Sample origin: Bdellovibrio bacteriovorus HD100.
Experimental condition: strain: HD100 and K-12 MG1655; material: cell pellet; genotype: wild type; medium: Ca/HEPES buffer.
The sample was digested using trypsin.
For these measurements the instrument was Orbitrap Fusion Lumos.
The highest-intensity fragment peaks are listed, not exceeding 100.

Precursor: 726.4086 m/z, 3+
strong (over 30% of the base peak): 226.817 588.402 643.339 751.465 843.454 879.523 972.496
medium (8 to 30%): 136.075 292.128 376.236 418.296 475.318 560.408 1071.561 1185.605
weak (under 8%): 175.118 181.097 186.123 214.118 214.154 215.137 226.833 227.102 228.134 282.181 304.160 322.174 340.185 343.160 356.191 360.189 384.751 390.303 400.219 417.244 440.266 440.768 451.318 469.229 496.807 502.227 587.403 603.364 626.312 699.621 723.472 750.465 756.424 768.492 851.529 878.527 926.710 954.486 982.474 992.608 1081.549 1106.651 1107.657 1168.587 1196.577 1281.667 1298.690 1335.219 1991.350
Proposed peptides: {"[+304.2071]-LGIYQINVESLPELER": 0.99}
Molecular formula: C92[13C]7H162N22[15N]2O30
Precursor mass error: -1.1 ppm
Bonds covered: 14 of 15
Protein: Diaminopimelate decarboxylase (lysA, Q6MM66)
Protein's organism: Bdellovibrio bacteriovorus
Residues the ladder does not order: P12-E13
Marked peaks: 136.075 = immonium Y | 175.118 = y1 | 186.123 = NV-CO internal | 214.118 = NV internal | 227.102 = PE internal | 228.134 = IN internal | 292.128 = YQ internal | 304.160 = y2 | 322.174 = y5++ | 340.185 = LPE internal | 343.160 = NVE internal | 356.191 = QIN internal | 390.303 = a1 | 400.219 = y3-NH3 | 417.244 = y3 | 418.296 = b1 | 469.229 = PELE internal | 475.318 = b2 | 560.408 = a3 | 588.402 = b3 | 626.312 = y5-NH3 | 643.339 = y5 | 723.472 = a4 | 751.465 = b4 | 756.424 = y6 | 843.454 = y7 | 851.529 = a5 | 879.523 = b5 | 954.486 = y8-H2O | 972.496 = y8 | 992.608 = b6 | 1071.561 = y9 | 1106.651 = b7 | 1107.657 = b7 13C | 1168.587 = y10-NH3 | 1185.605 = y10 | 1281.667 = y11-NH3 | 1298.690 = y11